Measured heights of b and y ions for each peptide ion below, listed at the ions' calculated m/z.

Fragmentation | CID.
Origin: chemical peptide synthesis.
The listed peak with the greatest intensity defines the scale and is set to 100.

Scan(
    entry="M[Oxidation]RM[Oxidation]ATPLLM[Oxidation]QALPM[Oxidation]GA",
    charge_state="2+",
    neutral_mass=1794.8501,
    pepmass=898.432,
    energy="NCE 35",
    mz=[294.112, 304.144, 391.165, 451.179, 473.746, 504.249, 522.216, 547.264, 575.286, 611.293, 623.264, 646.812, 703.344, 703.354, 720.317, 824.915, 825.398, 833.401, 850.380, 853.908, 946.485, 963.464, 1093.520, 1173.601, 1221.579, 1274.648, 1292.616, 1345.685, 1405.700, 1492.721],
    h=[1, 1, 5, 2, 1, 1, 5, 1, 7, 2, 38, 2, 7, 7, 2, 4, 4, 20, 23, 100, 21, 10, 9, 44, 8, 6, 1, 1, 8, 1],
    ann=["y3", "b2", "y4", "b3", "b8^2", "y5", "b4", "b9^2", "y6", "b10^2", "b5", "b11^2", "y7", "b12^2", "b6", "y15^2", "b14^2", "b7", "y8", "b15^2", "b8", "y9", "b9", "y11", "b10", "y12", "b11", "y13", "b12", "y14"]
)

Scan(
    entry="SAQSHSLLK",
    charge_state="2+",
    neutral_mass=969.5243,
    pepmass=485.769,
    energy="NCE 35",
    mz=[147.113, 159.076, 256.117, 260.197, 287.135, 299.190, 342.706, 356.175, 373.281, 374.167, 406.735, 442.253, 460.313, 511.226, 597.372, 598.258, 684.404, 711.342, 812.462, 824.426, 883.500],
    h=[6, 5, 1, 11, 5, 5, 5, 5, 6, 7, 48, 18, 24, 5, 16, 12, 100, 21, 29, 48, 1],
    ann=["y1", "b2", "b5^2", "y2", "b3", "y5^2", "y6^2", "b7^2", "y3", "b4", "y7^2", "y8^2", "y4", "b5", "y5", "b6", "y6", "b7", "y7", "b8", "y8"]
)

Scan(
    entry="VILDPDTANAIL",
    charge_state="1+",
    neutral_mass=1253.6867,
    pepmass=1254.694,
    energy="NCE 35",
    mz=[430.266, 441.271, 501.303, 538.324, 602.351, 653.350, 717.378, 754.398, 814.430, 825.435, 929.457, 939.478, 1010.515, 1042.542, 1123.599],
    h=[1, 1, 1, 1, 1, 1, 1, 4, 23, 12, 7, 8, 62, 6, 100],
    ann=["y4", "b4", "y5", "b5", "y6", "b6", "y7", "b7", "y8", "b8", "y9", "b9", "b10", "y10", "b11"]
)

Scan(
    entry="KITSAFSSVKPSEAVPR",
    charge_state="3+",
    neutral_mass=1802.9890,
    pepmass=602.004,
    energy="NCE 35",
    mz=[172.121, 175.119, 186.124, 242.186, 251.155, 272.172, 286.164, 324.689, 329.680, 343.234, 368.205, 371.240, 378.206, 430.266, 442.253, 442.277, 461.256, 501.303, 525.303, 535.304, 571.320, 573.830, 578.820, 617.346, 648.372, 652.354, 658.352, 681.867, 687.872, 717.385, 731.388, 735.404, 755.405, 766.920, 781.912, 815.446, 822.436, 838.454, 883.500, 921.504, 982.568, 1049.599, 1069.600, 1146.652, 1156.632, 1303.700, 1362.726, 1374.738, 1461.770, 1675.901],
    h=[1, 1, 1, 2, 1, 2, 1, 1, 1, 1, 1, 1, 11, 1, 12, 12, 1, 3, 1, 3, 5, 4, 5, 1, 3, 10, 6, 1, 6, 1, 15, 1, 49, 1, 100, 1, 2, 77, 5, 12, 1, 3, 1, 1, 1, 1, 1, 1, 1, 1],
    ann=["b3^2", "y1", "y3^2", "b2", "b5^2", "y2", "y5^2", "b6^2", "y6^2", "b3", "b7^2", "y3", "y7^2", "b4", "y8^2", "y4", "b9^2", "b5", "b10^2", "y10^2", "y5", "b11^2", "y11^2", "b12^2", "b6", "y12^2", "y6", "b13^2", "y13^2", "b14^2", "y14^2", "b7", "y7", "b15^2", "y15^2", "b16^2", "b8", "y16^2", "y8", "b9", "y9", "b10", "y10", "b11", "y11", "y12", "b13", "y13", "y14", "y16"]
)